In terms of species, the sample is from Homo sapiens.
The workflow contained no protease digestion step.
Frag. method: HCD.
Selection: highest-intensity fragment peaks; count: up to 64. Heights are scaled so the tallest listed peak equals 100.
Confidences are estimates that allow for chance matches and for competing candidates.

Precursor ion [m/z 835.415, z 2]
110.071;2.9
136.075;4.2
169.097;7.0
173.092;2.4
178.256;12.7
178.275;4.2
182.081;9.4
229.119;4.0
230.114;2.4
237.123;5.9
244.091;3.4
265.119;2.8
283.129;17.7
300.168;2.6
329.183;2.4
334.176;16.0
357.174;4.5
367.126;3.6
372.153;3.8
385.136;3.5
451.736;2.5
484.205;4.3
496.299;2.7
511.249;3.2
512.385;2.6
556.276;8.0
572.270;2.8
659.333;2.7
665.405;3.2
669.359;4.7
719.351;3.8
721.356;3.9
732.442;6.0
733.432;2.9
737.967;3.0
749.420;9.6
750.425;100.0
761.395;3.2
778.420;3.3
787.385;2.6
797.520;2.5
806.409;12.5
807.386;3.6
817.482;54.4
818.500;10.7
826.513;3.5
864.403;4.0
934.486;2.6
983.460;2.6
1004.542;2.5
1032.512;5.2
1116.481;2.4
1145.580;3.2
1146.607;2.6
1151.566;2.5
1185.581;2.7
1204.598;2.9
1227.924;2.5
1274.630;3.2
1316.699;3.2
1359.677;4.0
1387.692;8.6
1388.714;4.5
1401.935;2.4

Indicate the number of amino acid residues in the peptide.
Residue count: 15.

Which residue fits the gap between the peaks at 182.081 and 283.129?
The interval measures 101.048 and matches threonine (T), residue mass 101.048.

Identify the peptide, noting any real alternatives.
IDQQAIHPELNGATY
Estimated probability: 99%
Lower-ranked matches: none found

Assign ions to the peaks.
y2+	283.13
b7+	806.41
y1+	182.08
b13+	1387.69
b5+	556.28
b9+	1032.51
b6+	669.36
b3+	357.17
Y immonium	136.08
b2+	229.12
y8+	864.40
y13++	721.36
internal-DQQ	372.15
a7+	778.42
b10+	1145.58
internal-PELNG	511.25
H immonium	110.07
y2-H2O+	265.12
y11+	1185.58
y9-H2O+	983.46
internal-GAT	230.11
a3+	329.18

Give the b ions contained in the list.
b2, b3, b5, b6, b7, b9, b10 and b13.

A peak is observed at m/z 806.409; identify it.
The ion at m/z 806.409 is b7+, corresponding to the first 7 residues (IDQQAIH), charge 1+.

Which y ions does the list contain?
y1, y2, y8, y11 and y13.

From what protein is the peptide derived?
C-terminal-binding protein 2 (CTBP2, P56545), residues 371 to 385.